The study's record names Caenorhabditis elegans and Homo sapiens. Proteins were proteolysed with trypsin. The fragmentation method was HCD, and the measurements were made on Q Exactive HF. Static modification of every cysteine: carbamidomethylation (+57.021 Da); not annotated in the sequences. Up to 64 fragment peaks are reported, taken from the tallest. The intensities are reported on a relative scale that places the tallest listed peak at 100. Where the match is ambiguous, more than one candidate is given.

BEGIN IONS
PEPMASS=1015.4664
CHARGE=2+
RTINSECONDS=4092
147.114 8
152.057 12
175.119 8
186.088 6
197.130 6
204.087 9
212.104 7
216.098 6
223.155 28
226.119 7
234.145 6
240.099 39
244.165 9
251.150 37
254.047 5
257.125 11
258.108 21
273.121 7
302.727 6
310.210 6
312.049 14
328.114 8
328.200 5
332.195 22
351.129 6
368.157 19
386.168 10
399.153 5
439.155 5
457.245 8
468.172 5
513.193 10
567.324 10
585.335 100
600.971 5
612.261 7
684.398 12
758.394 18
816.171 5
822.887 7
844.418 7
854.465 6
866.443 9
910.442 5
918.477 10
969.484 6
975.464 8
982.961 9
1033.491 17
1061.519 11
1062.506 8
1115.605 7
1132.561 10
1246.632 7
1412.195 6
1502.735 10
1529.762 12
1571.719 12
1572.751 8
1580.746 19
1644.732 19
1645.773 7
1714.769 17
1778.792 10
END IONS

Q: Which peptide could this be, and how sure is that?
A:
#1 EQQPDDANVDSM[Oxidation]VPGVGQK [very strong, 99%]

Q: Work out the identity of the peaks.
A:
mz,ion
147.114,y1
240.099,b2-H2O
258.108,b2
328.114,int(PDD)
332.195,y3
368.157,b3-H2O
386.168,b3
399.153,int(PDDA)
513.193,int(PDDAN)
585.335,y6
612.261,int(PDDANV)
684.398,y7
822.887,y16++
918.477,y9
1033.491,y10
1132.561,y11
1246.632,y12
1644.732,y16

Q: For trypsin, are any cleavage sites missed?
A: It has none.

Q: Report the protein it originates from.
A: MTTase N-terminal domain-containing protein (CELE_Y92H12BL.4, Q9BKW0, Caenorhabditis elegans), residues 31 to 49.